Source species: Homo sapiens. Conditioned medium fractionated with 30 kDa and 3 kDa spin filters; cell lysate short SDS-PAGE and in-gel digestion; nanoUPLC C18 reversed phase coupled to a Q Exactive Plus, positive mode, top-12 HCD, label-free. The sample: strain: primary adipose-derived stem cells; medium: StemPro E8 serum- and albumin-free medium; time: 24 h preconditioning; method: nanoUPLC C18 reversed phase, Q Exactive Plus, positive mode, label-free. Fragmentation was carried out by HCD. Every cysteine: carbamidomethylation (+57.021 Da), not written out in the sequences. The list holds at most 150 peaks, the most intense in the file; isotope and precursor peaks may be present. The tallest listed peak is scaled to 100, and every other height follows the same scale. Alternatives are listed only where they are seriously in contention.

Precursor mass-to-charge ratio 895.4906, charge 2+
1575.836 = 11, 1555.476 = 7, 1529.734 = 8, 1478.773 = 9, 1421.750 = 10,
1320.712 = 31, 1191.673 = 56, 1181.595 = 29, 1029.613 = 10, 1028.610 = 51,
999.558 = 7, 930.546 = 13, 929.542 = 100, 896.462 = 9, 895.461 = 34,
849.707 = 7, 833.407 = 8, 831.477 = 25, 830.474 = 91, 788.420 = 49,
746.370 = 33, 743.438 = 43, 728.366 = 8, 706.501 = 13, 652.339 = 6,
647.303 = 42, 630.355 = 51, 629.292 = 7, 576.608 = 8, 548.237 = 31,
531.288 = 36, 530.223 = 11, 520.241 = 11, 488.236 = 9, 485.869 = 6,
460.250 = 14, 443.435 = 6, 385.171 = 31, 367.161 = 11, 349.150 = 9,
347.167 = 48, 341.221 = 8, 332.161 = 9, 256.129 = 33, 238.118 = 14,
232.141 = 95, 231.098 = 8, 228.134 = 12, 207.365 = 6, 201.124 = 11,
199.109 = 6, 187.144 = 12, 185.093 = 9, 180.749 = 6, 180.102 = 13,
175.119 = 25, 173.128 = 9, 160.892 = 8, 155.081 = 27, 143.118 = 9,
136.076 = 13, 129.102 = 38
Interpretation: LTPGTEYVVSIVALN[+0.9840]GR - near certain
Precursor error: +2.5 ppm; Share of listed intensity explained: 74%; Backbone bonds with an ion: 15 of 16; Protein: Fibronectin (FN1, P02751); Residues: 1509-1525; Species: Homo sapiens; Residues whose order the peaks leave open: L1-T2
Fragment assignments: y1 at 175.12; y2 at 232.14; y3 at 347.17; y4 at 460.25; y5 at 531.29; y6 at 630.36; y7 at 743.44; y8 at 830.47; y9 at 929.54; y10 at 1028.61; y11 at 1191.67; y12 at 1320.71; y13 at 1421.75; y14 at 1478.77; y15 at 1575.84; y15^2 at 788.42; y12-17^2 at 652.34; a2 at 187.14; int PG at 155.08; int SI-28 at 173.13; int TP at 199.11; int SI at 201.12; int TE at 231.10; int TPG-18 at 238.12; int TPG at 256.13; int PGTE at 385.17; int PGTEY at 548.24; int PGTEYV at 647.30; Imm-Y at 136.08; y8 M+1 at 831.48; y9 M+1 at 930.55; y10 M+1 at 1029.61